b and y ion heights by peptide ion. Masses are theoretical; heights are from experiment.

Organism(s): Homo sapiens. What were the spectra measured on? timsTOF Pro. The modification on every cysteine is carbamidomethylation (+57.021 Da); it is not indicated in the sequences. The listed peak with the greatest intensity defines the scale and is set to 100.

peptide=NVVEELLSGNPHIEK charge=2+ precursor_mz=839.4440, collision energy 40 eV
    214.119:89 b2
    313.187:65 b3
    389.239:86 y3
    442.230:33 b4
    526.298:96 y4
    571.272:80 b5
    623.351:100 y5
    684.356:27 b6
    737.394:67 y6
    794.416:31 y7
    797.440:13 b7
    881.448:86 y8
    884.472:36 b8
    994.532:70 y9
    1107.616:34 y10
    1236.658:43 y11
    1289.648:29 b12
    1402.733:55 b13
    1464.769:13 y13

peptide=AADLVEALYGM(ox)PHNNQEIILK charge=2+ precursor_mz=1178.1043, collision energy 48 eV
    258.108:56 b3
    260.197:100 y2
    371.193:39 b4
    373.281:10 y3
    470.261:26 b5
    486.365:19 y4
    599.304:30 b6
    615.408:58 y5
    670.341:82 b7
    783.425:57 b8
    857.509:56 y7
    946.488:40 b9
    971.552:71 y8
    1003.509:36 b10
    1150.545:22 b11
    1205.664:39 y10
    1409.721:19 y12

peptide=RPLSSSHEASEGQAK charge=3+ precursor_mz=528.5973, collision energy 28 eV
    383.204:89 b7++
    447.725:100 b8++
    478.725:67 y9++
    526.760:88 b10++
    532.273:95 y5
    619.305:84 y6
    619.792:29 b12++
    628.341:25 b6
    683.821:98 b13++
    690.342:65 y7
    765.400:51 b7
    819.384:27 y8

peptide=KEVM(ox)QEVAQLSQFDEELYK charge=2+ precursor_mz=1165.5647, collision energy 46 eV
    357.213:29 b3
    423.260:50 y3
    504.249:26 b4
    681.345:40 y5
    761.350:39 b6
    796.372:26 y6
    860.418:45 b7
    931.455:61 b8
    943.441:100 y7
    1059.514:67 b9
    1172.598:17 b10
    1387.689:29 b12

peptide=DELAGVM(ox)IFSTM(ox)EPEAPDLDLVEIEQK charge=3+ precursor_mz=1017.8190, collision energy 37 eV
    275.171:39 y2
    358.161:33 b3
    404.214:40 y3
    429.198:45 b4
    517.298:47 y4
    585.288:88 b6
    646.341:58 y5
    649.846:43 y11++
    685.364:100 y12++
    732.323:11 b7
    745.409:54 y6
    798.412:45 y14++
    845.407:38 b8
    858.493:23 y7
    936.451:47 y16++
    973.520:42 y8
    986.975:33 y17++
    992.476:72 b9
    1030.491:64 y18++
    1079.508:41 b10
    1104.025:30 y19++
    1283.619:48 y22++
    1298.684:21 y11
    1327.591:15 b12
    1369.721:40 y12
    1498.764:41 y13
    1595.816:26 y14

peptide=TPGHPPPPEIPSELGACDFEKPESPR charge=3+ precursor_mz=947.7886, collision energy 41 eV
    393.188:44 b4
    490.241:47 b5
    512.267:100 b10++
    560.793:60 b11++
    585.299:10 y5
    632.785:58 y10++
    696.814:23 y12++
    713.394:41 y6
    725.372:54 b14++
    753.356:60 y13++
    842.437:26 y7
    909.920:72 y16++
    910.442:10 b9
    1023.526:22 b10
    1104.532:50 y9
    1129.033:55 b21++
    1176.562:63 y21++
    1177.560:33 b22++
    1225.089:78 y22++